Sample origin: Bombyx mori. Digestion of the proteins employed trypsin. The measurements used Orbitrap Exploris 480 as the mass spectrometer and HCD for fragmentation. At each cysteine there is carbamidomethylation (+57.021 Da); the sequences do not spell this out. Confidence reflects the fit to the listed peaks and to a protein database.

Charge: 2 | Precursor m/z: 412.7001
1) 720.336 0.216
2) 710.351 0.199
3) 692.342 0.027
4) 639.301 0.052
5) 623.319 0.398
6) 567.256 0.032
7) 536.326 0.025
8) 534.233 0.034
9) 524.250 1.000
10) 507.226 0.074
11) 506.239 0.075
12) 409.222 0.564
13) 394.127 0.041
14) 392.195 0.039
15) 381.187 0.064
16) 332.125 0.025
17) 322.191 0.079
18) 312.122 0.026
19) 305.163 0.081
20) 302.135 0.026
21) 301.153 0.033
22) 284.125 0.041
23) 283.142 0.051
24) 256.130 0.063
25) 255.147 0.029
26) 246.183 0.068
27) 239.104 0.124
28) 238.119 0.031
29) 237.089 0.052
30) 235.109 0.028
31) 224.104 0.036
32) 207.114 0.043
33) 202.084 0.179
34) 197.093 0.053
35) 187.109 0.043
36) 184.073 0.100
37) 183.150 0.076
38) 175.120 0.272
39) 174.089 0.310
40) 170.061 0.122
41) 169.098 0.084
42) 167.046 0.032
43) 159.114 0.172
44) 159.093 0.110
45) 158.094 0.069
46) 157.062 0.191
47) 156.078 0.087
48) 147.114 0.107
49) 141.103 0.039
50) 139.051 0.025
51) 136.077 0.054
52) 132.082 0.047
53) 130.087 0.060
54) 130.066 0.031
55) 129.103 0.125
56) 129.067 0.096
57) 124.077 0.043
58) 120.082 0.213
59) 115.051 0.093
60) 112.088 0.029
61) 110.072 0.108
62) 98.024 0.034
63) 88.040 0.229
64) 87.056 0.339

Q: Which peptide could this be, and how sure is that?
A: {"NSVDSFR": 0.99}

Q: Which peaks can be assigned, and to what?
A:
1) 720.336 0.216 ?
2) 710.351 0.199 y6
3) 692.342 0.027 y6-H2O
4) 639.301 0.052 ?
5) 623.319 0.398 y5
6) 567.256 0.032 ?
7) 536.326 0.025 ?
8) 534.233 0.034 ?
9) 524.250 1.000 y4
10) 507.226 0.074 y4-NH3
11) 506.239 0.075 y4-H2O
12) 409.222 0.564 y3
13) 394.127 0.041 ?
14) 392.195 0.039 y3-NH3
15) 381.187 0.064 ?
16) 332.125 0.025 ?
17) 322.191 0.079 y2
18) 312.122 0.026 ?
19) 305.163 0.081 y2-NH3
20) 302.135 0.026 int SVD
21) 301.153 0.033 b3
22) 284.125 0.041 b3-NH3
23) 283.142 0.051 b3-H2O
24) 256.130 0.063 ?
25) 255.147 0.029 ?
26) 246.183 0.068 ?
27) 239.104 0.124 ?
28) 238.119 0.031 ?
29) 237.089 0.052 ?
30) 235.109 0.028 int SF
31) 224.104 0.036 ?
32) 207.114 0.043 int SF-CO
33) 202.084 0.179 b2
34) 197.093 0.053 ?
35) 187.109 0.043 int SV
36) 184.073 0.100 b2-H2O
37) 183.150 0.076 ?
38) 175.120 0.272 y1
39) 174.089 0.310 a2
40) 170.061 0.122 ?
41) 169.098 0.084 int SV-H2O
42) 167.046 0.032 ?
43) 159.114 0.172 int SV-CO
44) 159.093 0.110 ?
45) 158.094 0.069 y1-NH3
46) 157.062 0.191 ?
47) 156.078 0.087 ?
48) 147.114 0.107 ?
49) 141.103 0.039 ?
50) 139.051 0.025 ?
51) 136.077 0.054 ?
52) 132.082 0.047 ?
53) 130.087 0.060 ?
54) 130.066 0.031 ?
55) 129.103 0.125 ?
56) 129.067 0.096 ?
57) 124.077 0.043 ?
58) 120.082 0.213 Imm-F
59) 115.051 0.093 ?
60) 112.088 0.029 Imm-R-NH3
61) 110.072 0.108 ?
62) 98.024 0.034 ?
63) 88.040 0.229 Imm-D
64) 87.056 0.339 a1

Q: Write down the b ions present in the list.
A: b2 and b3.

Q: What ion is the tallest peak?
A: m/z 524.250 = y4; the last 4 residues (DSFR), charge 1+.

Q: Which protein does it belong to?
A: Low molecular mass lipoprotein 3 (LP3, Q00802), residues 188 to 194 (other genes whose proteins hold it: 7).

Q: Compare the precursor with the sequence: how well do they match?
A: Theory gives m/z 412.6985; the error is then +3.9 ppm.